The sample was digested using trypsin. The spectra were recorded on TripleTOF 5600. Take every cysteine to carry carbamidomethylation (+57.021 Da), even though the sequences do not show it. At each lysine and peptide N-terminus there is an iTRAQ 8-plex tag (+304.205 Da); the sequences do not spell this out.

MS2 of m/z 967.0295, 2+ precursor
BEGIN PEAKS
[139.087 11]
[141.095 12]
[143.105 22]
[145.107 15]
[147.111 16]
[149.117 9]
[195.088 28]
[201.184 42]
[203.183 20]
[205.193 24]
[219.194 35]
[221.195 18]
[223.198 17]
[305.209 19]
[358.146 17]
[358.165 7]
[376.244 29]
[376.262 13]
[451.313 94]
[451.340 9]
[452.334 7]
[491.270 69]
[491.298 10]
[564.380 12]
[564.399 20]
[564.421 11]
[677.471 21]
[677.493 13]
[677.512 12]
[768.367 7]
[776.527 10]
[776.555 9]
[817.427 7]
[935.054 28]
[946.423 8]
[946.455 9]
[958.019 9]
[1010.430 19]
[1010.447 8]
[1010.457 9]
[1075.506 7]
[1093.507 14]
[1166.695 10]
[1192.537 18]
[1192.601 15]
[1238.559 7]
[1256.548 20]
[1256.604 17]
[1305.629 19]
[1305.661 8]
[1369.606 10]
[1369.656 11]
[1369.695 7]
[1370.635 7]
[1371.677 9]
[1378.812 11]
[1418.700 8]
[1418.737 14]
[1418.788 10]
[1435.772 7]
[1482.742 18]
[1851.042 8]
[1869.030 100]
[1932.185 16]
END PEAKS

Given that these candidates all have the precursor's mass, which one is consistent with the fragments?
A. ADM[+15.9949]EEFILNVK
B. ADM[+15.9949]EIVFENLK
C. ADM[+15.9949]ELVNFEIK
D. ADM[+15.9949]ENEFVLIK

D
Matched b and y ions per candidate: 5 for A, 7 for B, 7 for C and 10 for D.

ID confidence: very high, 99%
Annotated peaks: 451.31 [y(1)], 564.40 [y(2)], 677.49 [y(3)], 776.56 [y(4)], 1166.70 [y(7)], 376.24 [b(1)], 491.27 [b(2)], 1010.45 [b(6)], 1369.66 [b(9)], 1482.74 [b(10)], 1093.51 [b(7)-CH4SO], 1238.56 [b(8)-H2O], 1305.66 [b(9)-CH4SO], 1418.74 [b(10)-CH4SO], 958.02 [parent-H2O++], 305.21 [whole tag]